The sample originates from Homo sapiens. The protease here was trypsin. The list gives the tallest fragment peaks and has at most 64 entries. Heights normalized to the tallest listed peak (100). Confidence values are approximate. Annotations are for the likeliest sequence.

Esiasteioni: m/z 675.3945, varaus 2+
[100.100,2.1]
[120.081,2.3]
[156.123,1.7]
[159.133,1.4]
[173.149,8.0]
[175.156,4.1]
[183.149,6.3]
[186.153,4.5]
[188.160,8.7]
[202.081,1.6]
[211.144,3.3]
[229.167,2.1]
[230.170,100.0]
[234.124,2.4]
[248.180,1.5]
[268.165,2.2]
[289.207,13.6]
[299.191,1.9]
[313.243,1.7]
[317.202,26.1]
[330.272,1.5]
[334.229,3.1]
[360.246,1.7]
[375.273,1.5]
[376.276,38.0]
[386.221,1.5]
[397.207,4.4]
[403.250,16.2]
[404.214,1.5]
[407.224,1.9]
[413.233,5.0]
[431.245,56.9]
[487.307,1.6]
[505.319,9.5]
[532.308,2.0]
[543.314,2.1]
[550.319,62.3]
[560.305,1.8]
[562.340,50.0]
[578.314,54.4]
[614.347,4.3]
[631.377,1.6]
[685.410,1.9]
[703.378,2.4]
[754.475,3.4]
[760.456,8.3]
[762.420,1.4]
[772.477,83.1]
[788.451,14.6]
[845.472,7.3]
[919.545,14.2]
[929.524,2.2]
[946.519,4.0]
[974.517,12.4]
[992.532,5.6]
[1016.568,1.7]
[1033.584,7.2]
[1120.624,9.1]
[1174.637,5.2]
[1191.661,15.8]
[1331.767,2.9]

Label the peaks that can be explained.
376.28,y1 +K(+229.16)
505.32,y2 +E
562.34,y3 +G
772.48,y5 +PI
919.55,y6 +F
1033.58,y7 +N
317.20,b1 +(+229.16)-S
431.25,b2 +N
578.31,b3 +F
788.45,b5 +PI
845.47,b6 +G
974.52,b7 +E
487.31,y2-H2O
1016.57,y7-NH3
413.23,b2-H2O
560.31,b3-H2O
289.21,a1
403.25,a2
550.32,a3
760.46,a5
946.52,a7
183.15,int(PI-CO)
211.14,int(PI)
268.17,int(PIG)
397.21,int(PIGE)
120.08,imm. F
230.17,cleaved tag

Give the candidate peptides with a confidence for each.
(+229.16)-SNFPIGEK(+229.16) (0.99)

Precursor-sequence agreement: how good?
We calculate m/z 675.3951, so the error is -0.9 ppm.

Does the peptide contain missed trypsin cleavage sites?
None present.

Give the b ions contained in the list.
b1, b2, b3, b5, b6 and b7.

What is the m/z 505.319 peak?
The peak at m/z 505.319 is assigned to y2, which represents the last 2 residues (EK), charge 1+.